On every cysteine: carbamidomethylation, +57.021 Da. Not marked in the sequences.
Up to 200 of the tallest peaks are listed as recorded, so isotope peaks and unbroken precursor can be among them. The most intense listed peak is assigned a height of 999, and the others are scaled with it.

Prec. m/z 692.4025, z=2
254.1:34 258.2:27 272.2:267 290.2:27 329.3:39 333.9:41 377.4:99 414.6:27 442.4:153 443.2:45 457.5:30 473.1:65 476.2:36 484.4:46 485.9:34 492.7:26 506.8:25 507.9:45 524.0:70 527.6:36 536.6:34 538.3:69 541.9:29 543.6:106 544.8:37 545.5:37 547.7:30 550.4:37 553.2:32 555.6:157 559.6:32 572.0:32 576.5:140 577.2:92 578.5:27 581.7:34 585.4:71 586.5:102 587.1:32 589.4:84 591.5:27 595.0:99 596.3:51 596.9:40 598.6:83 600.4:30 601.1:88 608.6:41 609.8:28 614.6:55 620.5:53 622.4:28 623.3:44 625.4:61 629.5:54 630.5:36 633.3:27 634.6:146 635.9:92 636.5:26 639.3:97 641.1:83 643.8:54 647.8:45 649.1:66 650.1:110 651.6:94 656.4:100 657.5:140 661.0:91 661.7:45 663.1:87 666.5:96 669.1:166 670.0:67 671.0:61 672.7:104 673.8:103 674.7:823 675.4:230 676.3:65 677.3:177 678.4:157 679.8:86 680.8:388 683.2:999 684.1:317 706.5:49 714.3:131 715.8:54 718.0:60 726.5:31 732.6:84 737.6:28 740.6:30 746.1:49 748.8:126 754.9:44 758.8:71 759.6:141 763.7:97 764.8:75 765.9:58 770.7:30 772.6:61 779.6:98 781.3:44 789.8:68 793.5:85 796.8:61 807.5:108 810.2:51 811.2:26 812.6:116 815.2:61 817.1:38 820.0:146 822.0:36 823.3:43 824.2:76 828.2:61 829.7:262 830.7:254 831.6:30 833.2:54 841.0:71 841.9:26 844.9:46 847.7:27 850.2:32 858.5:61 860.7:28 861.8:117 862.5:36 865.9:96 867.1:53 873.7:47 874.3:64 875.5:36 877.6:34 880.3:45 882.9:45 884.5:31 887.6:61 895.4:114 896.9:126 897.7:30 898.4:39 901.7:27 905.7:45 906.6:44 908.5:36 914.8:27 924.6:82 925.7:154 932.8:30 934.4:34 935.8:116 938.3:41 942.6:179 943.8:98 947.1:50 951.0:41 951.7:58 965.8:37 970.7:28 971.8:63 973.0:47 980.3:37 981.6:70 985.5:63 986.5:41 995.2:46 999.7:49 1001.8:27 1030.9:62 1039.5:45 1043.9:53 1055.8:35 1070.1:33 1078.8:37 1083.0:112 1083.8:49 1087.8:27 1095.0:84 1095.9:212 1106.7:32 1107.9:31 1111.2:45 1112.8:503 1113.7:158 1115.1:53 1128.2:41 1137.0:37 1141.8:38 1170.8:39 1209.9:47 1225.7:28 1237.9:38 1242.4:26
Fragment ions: {"272.2": "y2", "543.6": "y5", "829.7": "y8", "1055.8": "y10", "329.3": "b3", "555.6": "b5", "999.7": "b10", "1112.8": "b11", "651.6": "b6-H2O", "442.4": "b4 or y4", "924.6": "b9-H2O or y9-H2O", "925.7": "b9-NH3 or y9-NH3", "942.6": "y9 or b9", "683.2": "precursor-H2O²⁺", "1113.7": "b11 M+1"}
Best candidate: ISQLINTATGIPR
Chance of being right: 99%
Alternative assignments: none
Mods: none
Theoretical neutral mass: 1382.7882 Da
Mass error: +1.6 ppm
Intensity explained: 20%
Bonds covered: 5 of 12
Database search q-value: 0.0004
Neutral mass: 1382.790 Da
Residues whose order the peaks leave open: I1-Q3, N6-A8, T9-G10, P12-R13

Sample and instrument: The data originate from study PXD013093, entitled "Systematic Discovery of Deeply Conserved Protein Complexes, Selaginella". Biological source: Selaginella moellendorffii. Recorded for this sample: run type: fraction series; material: green tissue; extract: native protein extract, size exclusion chromatography; fraction: SEC fraction 33. The digest was prepared with trypsin. Instrument used: Orbitrap Fusion Lumos. Fragment tolerance: 0.5 m/z.